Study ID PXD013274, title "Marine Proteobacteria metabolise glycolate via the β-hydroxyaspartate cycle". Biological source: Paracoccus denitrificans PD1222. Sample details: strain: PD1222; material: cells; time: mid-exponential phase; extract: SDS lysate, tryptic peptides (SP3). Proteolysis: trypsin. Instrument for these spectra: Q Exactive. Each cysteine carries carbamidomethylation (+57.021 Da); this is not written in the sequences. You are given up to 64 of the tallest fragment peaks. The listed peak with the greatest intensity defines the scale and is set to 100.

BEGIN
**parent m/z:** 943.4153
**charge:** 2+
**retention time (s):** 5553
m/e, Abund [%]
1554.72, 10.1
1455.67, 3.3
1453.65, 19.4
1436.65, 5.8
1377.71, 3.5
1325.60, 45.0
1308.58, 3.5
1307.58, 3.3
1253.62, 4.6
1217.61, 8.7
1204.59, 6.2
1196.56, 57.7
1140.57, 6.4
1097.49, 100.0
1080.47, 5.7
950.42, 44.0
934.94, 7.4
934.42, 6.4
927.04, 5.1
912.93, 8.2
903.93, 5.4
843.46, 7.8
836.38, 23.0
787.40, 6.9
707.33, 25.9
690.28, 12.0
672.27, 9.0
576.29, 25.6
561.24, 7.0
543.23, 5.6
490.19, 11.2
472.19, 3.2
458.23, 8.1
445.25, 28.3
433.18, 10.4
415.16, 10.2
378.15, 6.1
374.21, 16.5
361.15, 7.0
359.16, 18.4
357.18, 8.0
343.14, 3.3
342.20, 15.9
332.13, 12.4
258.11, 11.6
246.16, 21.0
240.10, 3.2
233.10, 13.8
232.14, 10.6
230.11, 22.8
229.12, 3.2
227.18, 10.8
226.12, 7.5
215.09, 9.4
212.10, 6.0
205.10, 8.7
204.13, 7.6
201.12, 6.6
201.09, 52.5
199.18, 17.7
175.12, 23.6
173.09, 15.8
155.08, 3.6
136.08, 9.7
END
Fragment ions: 175.12 y1 +R, 246.16 y2 +A, 374.21 y3 +Q, 445.25 y4 +A, 576.29 y5 +M, 707.33 y6 +M, 836.38 y7 +E, 950.42 y8 +N, 1097.49 y9 +F, 1196.56 y10 +V, 1325.60 y11 +E, 1453.65 y12 +Q, 1554.72 y13 +T, 201.09 b2 +AE, 332.13 b3 +M, 433.18 b4 +T, 561.24 b5 +Q, 690.28 b6 +E, 1080.47 y9-17, 1307.58 y11-18, 1308.58 y11-17, 415.16 b4-18, 543.23 b5-18, 672.27 b6-18, 173.09 a2, 934.42 parent-18^2, 201.12 int(EV-28), 205.10 int(MT-28), 212.10 int(TQ-18), 215.09 int(MT-18), 229.12 int(EV), 230.11 int(TQ), 233.10 int(MT), 240.10 int(QE-18), 258.11 int(QE), 343.14 int(MTQ-18), 359.16 int(TQE), 361.15 int(MTQ), 458.23 int(TQEV)
Matches: {"AEMTQEVFNEMMAQAR": "near certain, 99%"}
Mods: none; Elemental formula: C77H124N22O27S3; Bond coverage: 14 of 15; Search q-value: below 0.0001